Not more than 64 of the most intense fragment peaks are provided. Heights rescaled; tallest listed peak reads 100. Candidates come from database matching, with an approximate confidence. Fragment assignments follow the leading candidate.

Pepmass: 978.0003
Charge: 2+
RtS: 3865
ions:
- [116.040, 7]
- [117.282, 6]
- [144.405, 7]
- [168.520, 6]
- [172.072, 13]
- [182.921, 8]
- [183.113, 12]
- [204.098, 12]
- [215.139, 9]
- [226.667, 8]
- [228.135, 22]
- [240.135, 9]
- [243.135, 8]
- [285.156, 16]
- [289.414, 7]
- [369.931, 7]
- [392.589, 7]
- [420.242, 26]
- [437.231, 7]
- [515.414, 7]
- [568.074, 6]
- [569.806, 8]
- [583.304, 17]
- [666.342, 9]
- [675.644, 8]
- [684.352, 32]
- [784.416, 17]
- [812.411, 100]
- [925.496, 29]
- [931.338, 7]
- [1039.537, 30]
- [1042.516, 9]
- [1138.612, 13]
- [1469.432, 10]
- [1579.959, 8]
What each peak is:
204.098 y2
420.242 b1
583.304 b2
684.352 b3
812.411 b4
925.496 b5
1039.537 b6
1138.612 b7
666.342 b3-H2O
784.416 a4
172.072 internal GN
215.139 internal LE-CO
228.135 internal IN
243.135 internal LE
285.156 internal GNL
Call: (+304.21)-DYTQINVGNLELSAN (prob. 99%)
Modifications: a TMTpro tag on the N-terminus
Chemical formula: C78[13C]7H136N20[15N]2O30
Mass error: -5.5 ppm
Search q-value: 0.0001
Species: Homo sapiens
Measured neutral mass: 1953.986 Da
Residues whose order the peaks leave open: G8-S13, A14-N15

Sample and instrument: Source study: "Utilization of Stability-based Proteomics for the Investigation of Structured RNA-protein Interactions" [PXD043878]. This sample is of Homo sapiens origin. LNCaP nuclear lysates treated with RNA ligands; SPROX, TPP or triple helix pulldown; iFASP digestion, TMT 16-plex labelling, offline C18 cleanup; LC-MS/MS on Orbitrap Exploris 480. Sample details: strain: LNCaP; material: nuclear lysate. Protein cleavage by trypsin. The spectra come from Orbitrap Exploris 480, and fragmentation was by HCD.